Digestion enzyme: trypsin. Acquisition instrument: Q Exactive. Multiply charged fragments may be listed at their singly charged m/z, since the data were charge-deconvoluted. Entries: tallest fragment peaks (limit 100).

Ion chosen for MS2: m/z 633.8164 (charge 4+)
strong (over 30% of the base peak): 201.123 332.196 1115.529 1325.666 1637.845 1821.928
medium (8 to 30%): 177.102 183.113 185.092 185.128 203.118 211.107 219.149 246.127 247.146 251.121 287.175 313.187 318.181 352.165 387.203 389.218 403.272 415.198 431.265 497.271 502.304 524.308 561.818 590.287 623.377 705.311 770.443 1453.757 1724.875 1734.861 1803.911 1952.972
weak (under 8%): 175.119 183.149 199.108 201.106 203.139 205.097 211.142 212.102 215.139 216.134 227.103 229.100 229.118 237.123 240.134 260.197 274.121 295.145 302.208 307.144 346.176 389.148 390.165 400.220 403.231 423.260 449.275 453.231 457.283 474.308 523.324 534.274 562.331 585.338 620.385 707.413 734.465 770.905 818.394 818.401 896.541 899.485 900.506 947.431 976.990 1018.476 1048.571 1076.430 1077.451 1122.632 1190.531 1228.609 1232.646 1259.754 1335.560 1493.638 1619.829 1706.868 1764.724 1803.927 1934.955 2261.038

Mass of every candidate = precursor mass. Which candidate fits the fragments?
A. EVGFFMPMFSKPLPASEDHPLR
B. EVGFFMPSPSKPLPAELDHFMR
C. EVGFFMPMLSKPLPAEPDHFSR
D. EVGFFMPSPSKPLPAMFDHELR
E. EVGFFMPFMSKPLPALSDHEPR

Choose B, EVGFFMPSPSKPLPAELDHFMR.

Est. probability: 99%
Fragment ions:
1821.928 y16
1637.845 y14
1325.666 y11
1115.529 y9
201.123 a2
1724.875 y15
352.165 int. GFF
313.187 int. PSK
590.287 y4
1952.972 y17
177.102 int. GF-CO
415.198 b4-H2O
185.092 int. PS
211.107 b2-H2O
1453.757 y12
497.271 int. PSPSK
705.311 y5
947.431 y7
205.097 int. GF
216.134 int. SK
1803.927 y16-H2O
229.118 b2
453.231 y3
175.119 y1
1018.476 y8
818.401 y6
295.145 int. FF
1228.609 y10
183.149 int. PL-CO
400.220 int. SPSK
523.324 int. PSKPL
229.100 int. MP
976.990 y17++
1706.868 y15-H2O
770.905 y13++
1619.829 y14-H2O
211.142 int. PL
201.106 int. MP-CO
1934.955 y17-H2O